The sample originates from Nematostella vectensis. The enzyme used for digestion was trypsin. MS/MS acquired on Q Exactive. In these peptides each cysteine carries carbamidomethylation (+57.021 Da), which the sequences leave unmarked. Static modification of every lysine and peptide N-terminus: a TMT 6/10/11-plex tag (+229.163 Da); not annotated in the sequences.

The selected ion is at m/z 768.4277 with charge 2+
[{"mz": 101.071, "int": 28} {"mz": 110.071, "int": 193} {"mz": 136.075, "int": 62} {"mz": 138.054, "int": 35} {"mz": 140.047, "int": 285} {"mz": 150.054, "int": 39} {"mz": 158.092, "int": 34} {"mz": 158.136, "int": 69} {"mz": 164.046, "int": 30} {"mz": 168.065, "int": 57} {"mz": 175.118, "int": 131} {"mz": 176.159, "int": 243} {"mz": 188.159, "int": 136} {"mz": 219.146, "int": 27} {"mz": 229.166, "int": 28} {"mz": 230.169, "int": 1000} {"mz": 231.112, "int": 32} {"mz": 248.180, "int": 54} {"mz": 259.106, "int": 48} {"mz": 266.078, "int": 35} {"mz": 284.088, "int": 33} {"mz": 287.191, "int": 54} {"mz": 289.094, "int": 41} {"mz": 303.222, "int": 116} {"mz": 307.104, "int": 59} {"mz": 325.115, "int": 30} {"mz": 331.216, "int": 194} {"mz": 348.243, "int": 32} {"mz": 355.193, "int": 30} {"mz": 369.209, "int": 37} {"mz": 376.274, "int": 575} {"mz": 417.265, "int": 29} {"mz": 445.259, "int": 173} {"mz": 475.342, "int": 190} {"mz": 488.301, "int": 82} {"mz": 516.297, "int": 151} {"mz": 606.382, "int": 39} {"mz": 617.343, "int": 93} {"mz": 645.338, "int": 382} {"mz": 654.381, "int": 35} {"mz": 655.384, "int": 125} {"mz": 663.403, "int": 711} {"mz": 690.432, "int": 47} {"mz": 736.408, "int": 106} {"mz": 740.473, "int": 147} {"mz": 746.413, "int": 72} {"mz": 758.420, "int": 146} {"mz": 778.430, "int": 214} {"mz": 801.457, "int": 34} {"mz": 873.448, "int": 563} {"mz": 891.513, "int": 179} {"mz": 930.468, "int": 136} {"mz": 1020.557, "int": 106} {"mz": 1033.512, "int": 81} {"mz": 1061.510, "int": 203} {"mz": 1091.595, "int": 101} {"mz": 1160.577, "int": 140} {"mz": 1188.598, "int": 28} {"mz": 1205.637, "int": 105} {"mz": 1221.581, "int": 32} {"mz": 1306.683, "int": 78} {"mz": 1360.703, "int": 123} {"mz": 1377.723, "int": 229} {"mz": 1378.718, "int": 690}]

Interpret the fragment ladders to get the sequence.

From precursor m/z 768.4277 and charge 2+, the neutral mass comes to 1534.841 Da.

We read the y series from the C-terminus, starting from water plus a proton (19.018):
y1 376.274: +357.256 = K(+229.16)
y2 475.342: +99.068 = V
y3 606.382: +131.040 = M
y4 663.403: +57.021 = G
y5 778.430: +115.027 = D
y6 891.513: +113.083 = L/I
y7 1020.557: +129.044 = E
y8 1091.595: +71.038 = A
y9 1205.637: +114.042 = N
From: last y ion; to: whole peptide (MH+); difference: 330.21 = T with the terminal +229.16

b ions in order from the N-terminus, measured from a proton (1.007):
b1 331.216: +330.209 = T with the terminal +229.16
b2 445.259: +114.043 = N
b3 516.297: +71.038 = A
b4 645.338: +129.041 = E
b5 758.420: +113.082 = L/I
b6 873.448: +115.028 = D
b7 930.468: +57.020 = G
b8 1061.510: +131.042 = M
b9 1160.577: +99.067 = V
What is left from the last b ion to MH+ less water: 357.26 = K(+229.16)

The assignment is TNAEIDGMVK, and calculation gives its mass as 1534.843 Da. Caveat: nothing in these steps tells L from I.

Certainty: 99%
Ions assigned:
tag ion 230.169
a1 303.222
b1 331.216
y1 376.274
a2 417.265
b2 445.259
y2 475.342
a3 488.301
b3 516.297
y3 606.382
a4 617.343
b4 645.338
y4 663.403
b5 758.420
y5 778.430
b6 873.448
y6 891.513
b7 930.468
y7 1020.557
a8 1033.512
b8 1061.510
y8 1091.595
b9 1160.577
y9-NH3 1188.598
y9 1205.637